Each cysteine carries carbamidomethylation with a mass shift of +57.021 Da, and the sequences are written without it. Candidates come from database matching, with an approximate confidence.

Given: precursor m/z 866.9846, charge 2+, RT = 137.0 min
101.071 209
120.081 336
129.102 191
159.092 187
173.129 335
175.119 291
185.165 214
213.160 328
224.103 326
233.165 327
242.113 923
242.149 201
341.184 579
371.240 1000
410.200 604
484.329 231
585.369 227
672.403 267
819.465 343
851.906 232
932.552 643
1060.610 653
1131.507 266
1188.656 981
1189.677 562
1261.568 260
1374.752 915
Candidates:
- GTTVSVQQLFSTLPVR (confidence 0.99)
Elemental formula: C77H129N21O24 | Monoisotopic mass: 1731.9519 Da | Matched intensity: 67% | Cleavages seen: 10 of 15 | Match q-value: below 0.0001 | Species: Homo sapiens | Observed mass: 1731.955 Da | Residues whose order the peaks leave open: G1-V4, S5-V6, P14-V15
Fragment assignments:
ion	m/z
y3	371.24
y10	1188.66
b3-H2O	242.11
y12	1374.75
y9	1060.61
y8	932.55
b4-H2O	341.18
y7	819.47
imm F	120.08
y1	175.12
y6	672.40
y4	484.33
y5	585.37
imm Q	101.07
QL internal	242.15

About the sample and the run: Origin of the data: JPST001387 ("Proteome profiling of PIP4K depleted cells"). This one is from Homo sapiens. Enzymatic digestion was performed using trypsin. Acquisition instrument: Q Exactive.